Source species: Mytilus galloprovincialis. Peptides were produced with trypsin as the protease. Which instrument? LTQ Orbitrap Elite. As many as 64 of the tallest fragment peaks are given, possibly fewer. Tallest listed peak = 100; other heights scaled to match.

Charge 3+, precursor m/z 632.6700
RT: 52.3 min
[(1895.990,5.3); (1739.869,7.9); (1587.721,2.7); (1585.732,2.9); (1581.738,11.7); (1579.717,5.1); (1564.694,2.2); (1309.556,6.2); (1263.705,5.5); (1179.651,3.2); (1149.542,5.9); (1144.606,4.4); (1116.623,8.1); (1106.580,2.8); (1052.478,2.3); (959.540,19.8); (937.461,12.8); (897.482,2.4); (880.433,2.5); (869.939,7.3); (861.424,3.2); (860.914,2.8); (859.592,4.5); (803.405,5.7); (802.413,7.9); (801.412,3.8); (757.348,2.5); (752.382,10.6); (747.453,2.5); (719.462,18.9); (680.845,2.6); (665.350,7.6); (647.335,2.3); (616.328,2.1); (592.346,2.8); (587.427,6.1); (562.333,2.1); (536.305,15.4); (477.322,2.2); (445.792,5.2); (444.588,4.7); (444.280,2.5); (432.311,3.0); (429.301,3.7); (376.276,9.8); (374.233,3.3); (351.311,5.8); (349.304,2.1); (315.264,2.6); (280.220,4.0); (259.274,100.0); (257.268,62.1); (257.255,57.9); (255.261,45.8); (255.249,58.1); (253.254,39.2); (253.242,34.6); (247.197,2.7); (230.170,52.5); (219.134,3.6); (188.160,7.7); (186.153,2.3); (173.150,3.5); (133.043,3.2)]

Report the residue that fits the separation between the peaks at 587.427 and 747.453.
The residue matching the gap of 160.026 is cysteine (C) with carbamidomethylation, residue mass 160.031.

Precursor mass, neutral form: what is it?
1894.988 Da. Working: subtract the proton mass 1.00728 from the m/z, then multiply by 3.

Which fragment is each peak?
376.276 y(1) +K[TMT6plex], 536.305 y(2) +C[Carbamidomethyl], 665.350 y(3) +E, 752.382 y(4) +S, 880.433 y(5) +Q, 937.461 y(6) +G, 1052.478 y(7) +D, 1149.542 y(8) +P, 1309.556 y(9) +C[Carbamidomethyl], 587.427 b(1) +[TMT6plex]-K[TMT6plex], 747.453 b(2) +C[Carbamidomethyl], 374.233 b(2)^2, 959.540 b(4) +PD, 1144.606 b(6) +GQ, 616.328 b(7)^2 +S, 680.845 b(8)^2 +E, 647.335 y(3)-H2O, 719.462 a(2), 1116.623 a(6), 1895.990 precursor, 133.043 imm C(cam), 230.170 cleaved tag

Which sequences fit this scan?
1. [TMT6plex]-K[TMT6plex]C[Carbamidomethyl]PDGQSEC[Carbamidomethyl]K[TMT6plex] (99%)